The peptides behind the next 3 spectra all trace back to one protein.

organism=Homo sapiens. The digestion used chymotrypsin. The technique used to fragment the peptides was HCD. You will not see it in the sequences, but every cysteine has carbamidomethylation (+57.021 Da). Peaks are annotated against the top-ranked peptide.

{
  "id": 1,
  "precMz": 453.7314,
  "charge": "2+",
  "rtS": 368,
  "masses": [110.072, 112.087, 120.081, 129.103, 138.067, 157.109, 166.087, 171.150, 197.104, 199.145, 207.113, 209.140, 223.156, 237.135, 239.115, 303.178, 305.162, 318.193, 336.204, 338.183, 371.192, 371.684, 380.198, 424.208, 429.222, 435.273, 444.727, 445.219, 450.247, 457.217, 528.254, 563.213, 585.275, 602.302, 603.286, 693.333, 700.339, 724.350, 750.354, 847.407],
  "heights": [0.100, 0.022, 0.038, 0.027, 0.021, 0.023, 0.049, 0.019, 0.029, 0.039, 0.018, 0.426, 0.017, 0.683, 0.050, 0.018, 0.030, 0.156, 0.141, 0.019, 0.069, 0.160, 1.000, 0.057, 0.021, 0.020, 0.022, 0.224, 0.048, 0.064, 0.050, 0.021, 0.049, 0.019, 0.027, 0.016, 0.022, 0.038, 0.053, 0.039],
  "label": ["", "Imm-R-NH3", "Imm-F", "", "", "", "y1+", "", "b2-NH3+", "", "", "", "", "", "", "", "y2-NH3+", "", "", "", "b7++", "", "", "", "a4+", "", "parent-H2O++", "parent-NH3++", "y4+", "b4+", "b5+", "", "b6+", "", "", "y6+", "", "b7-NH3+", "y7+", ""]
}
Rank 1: RGNEAGRF
Match confidence: 99%

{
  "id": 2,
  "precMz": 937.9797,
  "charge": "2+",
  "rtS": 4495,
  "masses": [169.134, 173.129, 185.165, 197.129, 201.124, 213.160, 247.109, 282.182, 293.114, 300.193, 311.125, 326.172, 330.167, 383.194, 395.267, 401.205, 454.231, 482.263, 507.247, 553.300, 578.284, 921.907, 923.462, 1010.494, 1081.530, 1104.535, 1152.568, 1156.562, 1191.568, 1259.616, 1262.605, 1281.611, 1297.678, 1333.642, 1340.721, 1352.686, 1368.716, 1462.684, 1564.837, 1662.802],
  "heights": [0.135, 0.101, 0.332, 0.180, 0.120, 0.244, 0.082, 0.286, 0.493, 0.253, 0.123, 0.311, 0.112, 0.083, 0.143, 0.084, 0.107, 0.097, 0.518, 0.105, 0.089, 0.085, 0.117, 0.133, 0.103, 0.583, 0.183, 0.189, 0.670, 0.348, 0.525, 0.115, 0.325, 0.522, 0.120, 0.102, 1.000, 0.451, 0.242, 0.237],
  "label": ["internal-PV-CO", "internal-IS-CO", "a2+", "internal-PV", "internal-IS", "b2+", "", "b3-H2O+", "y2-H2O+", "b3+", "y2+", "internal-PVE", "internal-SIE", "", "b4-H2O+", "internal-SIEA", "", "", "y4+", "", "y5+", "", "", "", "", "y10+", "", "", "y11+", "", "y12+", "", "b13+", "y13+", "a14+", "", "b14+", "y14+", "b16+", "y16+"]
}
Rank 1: VISIEAASPRGSEAPVEY
Match confidence: 99%

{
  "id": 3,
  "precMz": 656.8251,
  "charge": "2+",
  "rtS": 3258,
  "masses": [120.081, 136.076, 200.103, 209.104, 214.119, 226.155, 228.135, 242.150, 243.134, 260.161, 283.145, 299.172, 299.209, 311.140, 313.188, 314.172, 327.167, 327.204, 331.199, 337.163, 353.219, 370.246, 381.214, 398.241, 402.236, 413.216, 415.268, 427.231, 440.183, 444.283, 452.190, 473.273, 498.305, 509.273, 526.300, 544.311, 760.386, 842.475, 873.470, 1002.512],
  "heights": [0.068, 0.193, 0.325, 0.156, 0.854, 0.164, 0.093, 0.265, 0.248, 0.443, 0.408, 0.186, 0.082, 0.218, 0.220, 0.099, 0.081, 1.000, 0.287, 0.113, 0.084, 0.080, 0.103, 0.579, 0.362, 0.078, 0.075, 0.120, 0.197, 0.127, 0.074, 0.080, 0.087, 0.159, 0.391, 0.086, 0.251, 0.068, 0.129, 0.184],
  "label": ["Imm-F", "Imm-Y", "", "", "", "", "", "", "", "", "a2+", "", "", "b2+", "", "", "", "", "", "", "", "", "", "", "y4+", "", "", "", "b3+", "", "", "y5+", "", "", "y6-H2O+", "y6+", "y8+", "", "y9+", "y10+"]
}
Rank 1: YFEISEAAPKGT
Match confidence: 99%

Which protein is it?
Protocadherin Fat 4 (FAT4, Q6V0I7).